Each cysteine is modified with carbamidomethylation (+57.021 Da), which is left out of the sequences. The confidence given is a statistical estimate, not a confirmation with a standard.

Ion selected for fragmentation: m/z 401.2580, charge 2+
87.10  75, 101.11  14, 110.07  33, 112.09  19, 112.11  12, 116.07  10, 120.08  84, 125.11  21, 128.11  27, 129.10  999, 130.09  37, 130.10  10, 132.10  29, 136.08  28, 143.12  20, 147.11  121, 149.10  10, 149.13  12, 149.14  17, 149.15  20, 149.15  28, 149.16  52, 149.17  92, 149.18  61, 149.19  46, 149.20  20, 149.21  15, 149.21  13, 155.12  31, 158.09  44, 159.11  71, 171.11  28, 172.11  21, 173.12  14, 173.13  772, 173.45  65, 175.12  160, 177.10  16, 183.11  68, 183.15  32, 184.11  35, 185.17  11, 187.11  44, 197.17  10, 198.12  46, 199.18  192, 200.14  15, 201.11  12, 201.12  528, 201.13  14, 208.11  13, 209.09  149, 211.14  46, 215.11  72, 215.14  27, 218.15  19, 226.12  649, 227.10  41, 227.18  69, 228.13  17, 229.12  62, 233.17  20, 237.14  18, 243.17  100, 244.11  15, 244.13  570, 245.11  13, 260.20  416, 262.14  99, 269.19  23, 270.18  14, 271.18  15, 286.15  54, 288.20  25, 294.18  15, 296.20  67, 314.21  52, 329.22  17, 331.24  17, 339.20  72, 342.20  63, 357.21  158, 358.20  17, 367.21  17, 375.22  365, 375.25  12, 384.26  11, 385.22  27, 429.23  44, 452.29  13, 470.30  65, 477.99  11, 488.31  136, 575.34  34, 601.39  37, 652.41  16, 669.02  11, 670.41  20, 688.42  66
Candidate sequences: {"LSIIDKL": 0.95}
Mods: none | Chemical formula: C37H68N8O11 | Calculated monoisotopic mass: 800.5008 Da | Mass error: +0.9 ppm | Share of listed intensity explained: 38% | Cleavages seen: 6 of 6 | Observed mass: 800.501 Da
Fragment matches: y1+ at 132.10; y2+ at 260.20; y3+ at 375.22; y4+ at 488.31; y5+ at 601.39; y6+ at 688.42; b2+ at 201.12; b3+ at 314.21; b6+ at 670.41; y2-NH3+ at 243.17; y3-H2O+ at 357.21; y3-NH3+ at 358.20; y4-H2O+ at 470.30; b2-H2O+ at 183.11; b3-H2O+ at 296.20; b6-H2O+ at 652.41; a2+ at 173.13; internal IID at 342.20; internal SIID at 429.23; imm. K at 101.11

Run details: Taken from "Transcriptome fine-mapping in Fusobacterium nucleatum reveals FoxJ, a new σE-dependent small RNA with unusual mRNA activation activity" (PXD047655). Species sampled: Fusobacterium nucleatum subsp. nucleatum ATCC 23726. Sample conditions: strain: ATCC 23726; material: cells; genome: NZ_CP028109.1. Peptides were generated by digestion with trypsin. Spectra were recorded on Orbitrap Fusion using HCD fragmentation.